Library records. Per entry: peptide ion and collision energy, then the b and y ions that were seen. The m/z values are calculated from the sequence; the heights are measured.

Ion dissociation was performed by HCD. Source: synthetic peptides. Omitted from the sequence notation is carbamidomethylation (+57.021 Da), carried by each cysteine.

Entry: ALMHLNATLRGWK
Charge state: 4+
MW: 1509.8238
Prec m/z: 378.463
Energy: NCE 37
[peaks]
945.526 (1.000) <y8>
760.446 (0.720) <y6>
831.484 (0.610) <y7>
147.113 (0.420) <y1>
659.399 (0.370) <y5>
1058.611 (0.350) <y9>
399.228 (0.280) <y10^3>
473.267 (0.190) <y8^2>
546.315 (0.180) <y4>
390.214 (0.170) <y3>
185.128 (0.140) <b2>
529.809 (0.140) <y9^2>
416.245 (0.100) <y7^2>
333.192 (0.080) <y2>
393.554 (0.060) <b11^3>
598.338 (0.060) <y10^2>
316.169 (0.050) <b3>

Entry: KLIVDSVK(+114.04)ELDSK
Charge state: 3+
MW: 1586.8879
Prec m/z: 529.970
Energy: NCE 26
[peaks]
234.145 (1.000) <y2>
591.298 (0.880) <y5>
833.436 (0.830) <y6>
417.222 (0.700) <y6^2>
510.272 (0.620) <y8^2>
677.882 (0.570) <b11^2>
656.398 (0.550) <b6>
755.466 (0.540) <b7>
673.862 (0.390) <y11^2>
569.366 (0.350) <b5>
730.404 (0.350) <y12^2>
349.172 (0.310) <y3>
462.256 (0.310) <y4>
617.320 (0.260) <y10^2>
454.339 (0.210) <b4>
466.756 (0.190) <y7^2>
499.306 (0.190) <b8^2>
567.786 (0.190) <y9^2>
355.270 (0.170) <b3>
563.827 (0.130) <b9^2>
147.113 (0.120) <y1>
620.369 (0.110) <b10^2>
721.398 (0.100) <b12^2>
1134.564 (0.090) <y9>
242.186 (0.060) <b2>
997.604 (0.060) <b8>
1233.632 (0.060) <y10>
1019.537 (0.050) <y8>
932.505 (0.040) <y7>
328.703 (0.030) <b6^2>
1126.647 (0.030) <b9>

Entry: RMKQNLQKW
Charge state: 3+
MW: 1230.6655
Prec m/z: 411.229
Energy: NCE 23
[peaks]
514.295 (1.000) <b8^2>
205.097 (0.366) <y1>
416.244 (0.239) <b3>
461.251 (0.183) <y3>
574.335 (0.141) <y4>
288.149 (0.113) <b2>
333.192 (0.113) <y2>
386.218 (0.113) <b6^2>
688.378 (0.113) <y5>
450.248 (0.099) <b7^2>
899.488 (0.099) <b7>
544.302 (0.070) <b4>
272.655 (0.056) <b4^2>
329.676 (0.056) <b5^2>
408.722 (0.056) <y6^2>
658.345 (0.042) <b5>
771.429 (0.042) <b6>
287.671 (0.014) <y4^2>

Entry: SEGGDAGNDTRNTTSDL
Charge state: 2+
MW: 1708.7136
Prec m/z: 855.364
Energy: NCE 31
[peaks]
217.082 (1.000) <b2>
1193.539 (0.910) <y11>
1264.576 (0.550) <y12>
907.448 (0.540) <y8>
247.129 (0.400) <y2>
446.152 (0.360) <b5>
1493.646 (0.340) <y15>
334.161 (0.260) <y3>
1022.475 (0.260) <y9>
274.103 (0.240) <b3>
1275.520 (0.220) <b13>
1379.603 (0.220) <y13>
806.400 (0.210) <y7>
1136.518 (0.210) <y10>
132.102 (0.190) <y1>
1060.429 (0.180) <b11>
435.209 (0.170) <y4>
517.189 (0.170) <b6>
536.256 (0.100) <y5>

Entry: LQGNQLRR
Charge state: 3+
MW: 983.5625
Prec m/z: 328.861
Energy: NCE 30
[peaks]
372.217 (1.000) <y6^2>
436.246 (0.700) <y7^2>
175.119 (0.480) <y1>
343.706 (0.050) <y5^2>
286.685 (0.040) <y4^2>
242.150 (0.030) <b2>
222.656 (0.020) <y3^2>
331.220 (0.020) <y2>
444.304 (0.020) <y3>
743.427 (0.010) <y6>

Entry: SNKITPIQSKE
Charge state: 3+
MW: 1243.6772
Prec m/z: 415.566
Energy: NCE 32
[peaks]
544.309 (1.000) <b5>
148.060 (0.797) <y1>
276.155 (0.784) <y2>
491.246 (0.689) <y4>
363.187 (0.662) <y3>
443.261 (0.446) <b4>
321.184 (0.351) <b6^2>
604.330 (0.297) <y5>
701.383 (0.297) <y6>
330.177 (0.284) <b3>
351.195 (0.270) <y6^2>
202.082 (0.230) <b2>
272.658 (0.135) <b5^2>
641.362 (0.122) <b6>

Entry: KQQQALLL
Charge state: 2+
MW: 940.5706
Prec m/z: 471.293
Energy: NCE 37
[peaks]
584.315 (1.000) <b5>
132.102 (0.810) <y1>
697.399 (0.600) <b6>
245.186 (0.570) <y2>
513.278 (0.560) <b4>
385.219 (0.210) <b3>
257.143 (0.170) <b4^2>
292.661 (0.130) <b5^2>
257.161 (0.050) <b2>
810.483 (0.050) <b7>

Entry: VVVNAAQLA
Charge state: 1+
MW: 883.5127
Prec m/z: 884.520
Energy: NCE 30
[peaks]
483.293 (1.000) <b5>
554.330 (0.810) <b6>
199.144 (0.630) <b2>
682.388 (0.440) <b7>
412.255 (0.370) <b4>
795.472 (0.320) <b8>
298.213 (0.270) <b3>
331.198 (0.170) <y3>

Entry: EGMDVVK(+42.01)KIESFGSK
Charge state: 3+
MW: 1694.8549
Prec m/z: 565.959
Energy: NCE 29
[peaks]
582.835 (1.000) <y10^2>
533.301 (0.640) <y9^2>
689.882 (0.530) <y12^2>
632.369 (0.350) <y11^2>
654.309 (0.290) <y6>
767.393 (0.240) <y7>
525.267 (0.230) <y5>
895.488 (0.230) <y8>
448.248 (0.200) <y8^2>
755.403 (0.110) <y13^2>
291.166 (0.100) <y3>
783.913 (0.100) <y14^2>
1065.594 (0.070) <y9>
187.071 (0.060) <b2>
438.235 (0.060) <y4>
147.113 (0.050) <y1>
234.145 (0.050) <y2>
1164.662 (0.020) <y10>

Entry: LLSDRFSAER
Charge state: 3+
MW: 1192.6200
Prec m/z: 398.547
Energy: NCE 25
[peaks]
484.233 (1.000) <y8^2>
540.775 (0.450) <y9^2>
383.204 (0.060) <y6^2>
227.175 (0.040) <b2>
175.119 (0.030) <y1>
440.717 (0.020) <y7^2>
609.299 (0.010) <y5>

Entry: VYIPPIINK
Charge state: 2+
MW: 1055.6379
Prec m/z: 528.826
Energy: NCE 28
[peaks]
681.429 (1.000) <y6>
263.139 (0.590) <b2>
794.513 (0.200) <y7>
341.218 (0.190) <y6^2>
584.377 (0.090) <y5>
376.223 (0.040) <b3>
397.760 (0.040) <y7^2>
957.577 (0.030) <y8>
147.113 (0.020) <y1>
261.156 (0.020) <y2>
292.692 (0.010) <y5^2>
374.240 (0.010) <y3>

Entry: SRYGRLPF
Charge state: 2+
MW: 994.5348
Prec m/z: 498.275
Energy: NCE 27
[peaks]
263.139 (1.000) <y2>
752.409 (0.860) <y6>
310.667 (0.480) <b5^2>
367.209 (0.290) <b6^2>
589.346 (0.250) <y5>
244.140 (0.190) <b2>
376.223 (0.180) <y3>
415.735 (0.120) <b7^2>
620.326 (0.050) <b5>
376.708 (0.040) <y6^2>
454.759 (0.040) <y7^2>

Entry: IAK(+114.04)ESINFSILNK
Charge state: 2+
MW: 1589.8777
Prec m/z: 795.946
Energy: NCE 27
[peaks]
703.886 (1.000) <y11^2>
1164.626 (0.780) <y10>
1035.583 (0.630) <y9>
739.404 (0.580) <y12^2>
427.266 (0.490) <b3>
374.240 (0.360) <y3>
835.467 (0.360) <y7>
261.156 (0.280) <y2>
574.356 (0.200) <y5>
1017.536 (0.190) <b8>
556.309 (0.170) <b4>
147.113 (0.140) <y1>
721.424 (0.140) <y6>
756.425 (0.130) <b6>
948.551 (0.120) <y8>
1217.652 (0.120) <b10>
487.324 (0.110) <y4>
643.341 (0.110) <b5>
870.468 (0.080) <b7>
185.128 (0.070) <b2>
1104.568 (0.060) <b9>

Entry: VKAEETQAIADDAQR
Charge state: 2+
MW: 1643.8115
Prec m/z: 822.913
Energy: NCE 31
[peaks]
1417.655 (1.000) <y13>
675.306 (0.882) <y6>
1088.533 (0.794) <y10>
859.427 (0.765) <y8>
773.379 (0.676) <y14^2>
788.390 (0.676) <y7>
987.485 (0.529) <y9>
1217.576 (0.500) <y11>
228.171 (0.471) <b2>
374.215 (0.471) <y3>
489.242 (0.412) <y4>
1346.618 (0.382) <y12>
970.520 (0.323) <b9>
604.269 (0.235) <y5>
857.436 (0.235) <b8>
299.208 (0.206) <b3>
557.293 (0.206) <b5>
175.119 (0.177) <y1>
786.399 (0.177) <b7>
428.250 (0.147) <b4>
1156.584 (0.147) <b11>
658.341 (0.118) <b6>
1271.611 (0.118) <b12>
1041.557 (0.088) <b10>
303.178 (0.029) <y2>